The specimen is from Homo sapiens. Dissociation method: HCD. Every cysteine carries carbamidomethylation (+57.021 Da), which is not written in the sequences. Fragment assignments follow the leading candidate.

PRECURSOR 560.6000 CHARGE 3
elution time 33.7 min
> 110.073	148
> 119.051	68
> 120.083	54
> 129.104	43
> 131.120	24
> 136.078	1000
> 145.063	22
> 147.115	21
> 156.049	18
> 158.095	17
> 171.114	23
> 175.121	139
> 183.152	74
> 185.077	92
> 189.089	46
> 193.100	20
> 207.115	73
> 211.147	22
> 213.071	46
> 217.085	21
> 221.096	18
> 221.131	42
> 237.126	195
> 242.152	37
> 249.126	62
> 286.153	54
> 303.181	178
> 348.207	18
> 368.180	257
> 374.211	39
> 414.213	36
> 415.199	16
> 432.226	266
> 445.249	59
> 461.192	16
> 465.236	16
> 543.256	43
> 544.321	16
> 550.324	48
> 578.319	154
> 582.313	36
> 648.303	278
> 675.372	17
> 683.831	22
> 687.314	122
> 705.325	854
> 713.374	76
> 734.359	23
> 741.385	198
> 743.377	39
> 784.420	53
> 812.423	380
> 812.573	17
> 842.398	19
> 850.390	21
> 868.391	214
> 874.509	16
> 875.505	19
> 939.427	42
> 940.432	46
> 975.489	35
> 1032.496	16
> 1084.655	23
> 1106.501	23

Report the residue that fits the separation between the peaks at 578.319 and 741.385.
Subtraction gives 163.066, which matches the residue mass of tyrosine (Y) (163.063).

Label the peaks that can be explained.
{"136.078": "immonium Y", "705.325": "y_6", "812.423": "b_7", "648.303": "y_5", "432.226": "y_3", "368.180": "b_3", "868.391": "y_7", "741.385": "b_6", "303.181": "y_2", "578.319": "b_5", "110.073": "immonium H", "175.121": "y_1", "687.314": "y_6-H2O", "183.152": "int(PI-CO)", "445.249": "int(PIYA)", "286.153": "y_2-NH3", "550.324": "a_5", "940.432": "y_8 iso1", "189.089": "int(SE-CO)", "543.256": "y_4-H2O", "939.427": "y_8", "374.211": "int(PIY)", "414.213": "y_3-H2O", "975.489": "b_8", "145.063": "int(GS)", "211.147": "int(PI)", "217.085": "int(SE)", "193.100": "int(YG-CO)", "348.207": "int(HPI)", "221.096": "int(YG)", "158.095": "y_1-NH3", "415.199": "y_3-NH3", "465.236": "b_4"}

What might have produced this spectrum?
VMHPIYAYGSEEQR
Estimated confidence: 0.90

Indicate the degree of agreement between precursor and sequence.
The error is +0.5 ppm relative to the theoretical m/z of 560.5997.

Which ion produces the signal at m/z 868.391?
What appears at m/z 868.391 is y_7, namely the last 7 residues (YGSEEQR), charge 1+.

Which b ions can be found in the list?
b3, b4, b5, b6, b7 and b8.

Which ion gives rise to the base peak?
m/z 136.078 corresponds to immonium Y, i.e. the immonium ion of tyrosine.